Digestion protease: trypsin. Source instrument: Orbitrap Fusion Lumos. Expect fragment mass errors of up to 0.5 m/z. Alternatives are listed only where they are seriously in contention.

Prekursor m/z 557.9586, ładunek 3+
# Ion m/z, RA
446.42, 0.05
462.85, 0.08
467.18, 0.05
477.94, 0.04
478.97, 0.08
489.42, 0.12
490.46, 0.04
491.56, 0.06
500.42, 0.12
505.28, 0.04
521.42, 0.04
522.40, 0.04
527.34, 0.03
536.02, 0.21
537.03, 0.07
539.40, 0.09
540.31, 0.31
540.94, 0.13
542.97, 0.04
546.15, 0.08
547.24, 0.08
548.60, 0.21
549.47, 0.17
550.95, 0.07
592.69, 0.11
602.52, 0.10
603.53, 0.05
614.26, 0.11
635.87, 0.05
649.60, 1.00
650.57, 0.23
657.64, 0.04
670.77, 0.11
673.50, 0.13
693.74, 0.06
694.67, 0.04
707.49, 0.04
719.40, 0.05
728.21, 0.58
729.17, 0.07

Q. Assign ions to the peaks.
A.
489.42: y4
602.52: y5
673.50: y6
614.26: y11++
670.77: y12++
728.21: y13++
539.40: y14+++
446.42: b4
500.42: b9++
536.02: b10++
592.69: b11++
490.46: y4 13C
603.53: y5 13C

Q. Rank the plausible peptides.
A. GC[+57.0215]DLNRPSVAISNLR, probability 99%

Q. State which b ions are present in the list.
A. b4, b9, b10 and b11.

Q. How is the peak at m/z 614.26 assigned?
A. That's y11++ at m/z 614.26, in other words the last 11 residues (NRPSVAISNLR), charge 2+.